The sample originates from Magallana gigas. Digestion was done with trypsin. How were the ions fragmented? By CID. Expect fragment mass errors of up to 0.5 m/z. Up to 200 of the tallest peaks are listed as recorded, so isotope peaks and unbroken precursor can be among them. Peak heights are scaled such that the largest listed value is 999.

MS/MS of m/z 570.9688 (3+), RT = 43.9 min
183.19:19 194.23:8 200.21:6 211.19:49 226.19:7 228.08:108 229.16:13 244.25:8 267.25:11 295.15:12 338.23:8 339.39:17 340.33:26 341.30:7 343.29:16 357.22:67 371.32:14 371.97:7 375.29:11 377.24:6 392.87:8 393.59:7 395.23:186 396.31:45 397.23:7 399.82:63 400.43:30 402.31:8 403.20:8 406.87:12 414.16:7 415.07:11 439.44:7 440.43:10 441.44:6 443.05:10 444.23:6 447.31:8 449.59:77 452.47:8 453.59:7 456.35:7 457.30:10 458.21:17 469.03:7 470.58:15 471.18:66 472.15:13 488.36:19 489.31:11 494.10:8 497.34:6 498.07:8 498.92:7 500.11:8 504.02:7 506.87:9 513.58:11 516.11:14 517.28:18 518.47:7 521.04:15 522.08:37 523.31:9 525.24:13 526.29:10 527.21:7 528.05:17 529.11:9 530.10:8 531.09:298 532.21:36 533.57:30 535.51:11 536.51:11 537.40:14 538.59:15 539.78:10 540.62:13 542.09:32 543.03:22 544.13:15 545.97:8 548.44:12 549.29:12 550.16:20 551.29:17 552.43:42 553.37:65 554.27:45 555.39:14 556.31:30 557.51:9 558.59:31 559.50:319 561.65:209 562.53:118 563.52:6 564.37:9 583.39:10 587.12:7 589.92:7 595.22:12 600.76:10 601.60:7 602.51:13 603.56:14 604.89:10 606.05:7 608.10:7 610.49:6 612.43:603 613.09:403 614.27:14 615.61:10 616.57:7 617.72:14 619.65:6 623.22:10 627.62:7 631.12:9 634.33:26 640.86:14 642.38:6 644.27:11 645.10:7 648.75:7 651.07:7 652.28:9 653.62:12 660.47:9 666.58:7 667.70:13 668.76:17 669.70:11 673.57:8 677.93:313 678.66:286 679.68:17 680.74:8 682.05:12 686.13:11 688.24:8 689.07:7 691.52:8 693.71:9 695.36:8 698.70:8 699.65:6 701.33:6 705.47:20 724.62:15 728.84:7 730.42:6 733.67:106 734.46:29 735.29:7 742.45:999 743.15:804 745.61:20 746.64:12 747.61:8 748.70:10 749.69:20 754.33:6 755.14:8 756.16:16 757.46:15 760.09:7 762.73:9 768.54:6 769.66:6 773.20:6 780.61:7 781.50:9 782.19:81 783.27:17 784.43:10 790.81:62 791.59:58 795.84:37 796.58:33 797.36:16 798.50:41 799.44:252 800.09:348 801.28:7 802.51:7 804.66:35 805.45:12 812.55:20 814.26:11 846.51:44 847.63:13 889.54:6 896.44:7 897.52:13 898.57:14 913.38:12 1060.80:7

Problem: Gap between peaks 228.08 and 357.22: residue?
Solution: Delta = 129.14; match: glutamate (E) (residue mass 129.04).

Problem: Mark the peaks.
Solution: y7 = 798.50; y7(2+) = 399.82; y10(2+) +YYV = 612.43; y11(2+) +M = 677.93; y12(2+) +E = 742.45; y13(2+) +N = 799.44; b2 +LN = 228.08; b3 +E = 357.22; b4-17 = 471.18; y9(2+) or y4 = 531.09; y12-18(2+) or y12-17(2+) = 733.67; b4-17 M+1 = 472.15

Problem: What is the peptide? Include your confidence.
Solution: LNEMYYVGPIQQKK
How sure: 0.99
Alternatives: n/a

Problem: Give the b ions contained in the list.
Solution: b2 and b3.

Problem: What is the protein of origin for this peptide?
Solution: ATP synthase subunit b (A0A8W8J0D1), residues 266 to 279 (not unique: other genes encoding it, 9).

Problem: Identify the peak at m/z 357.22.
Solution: m/z 357.22 corresponds to b3, i.e. the first 3 residues (LNE), charge 1+.

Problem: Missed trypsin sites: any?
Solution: missed=1; after K13.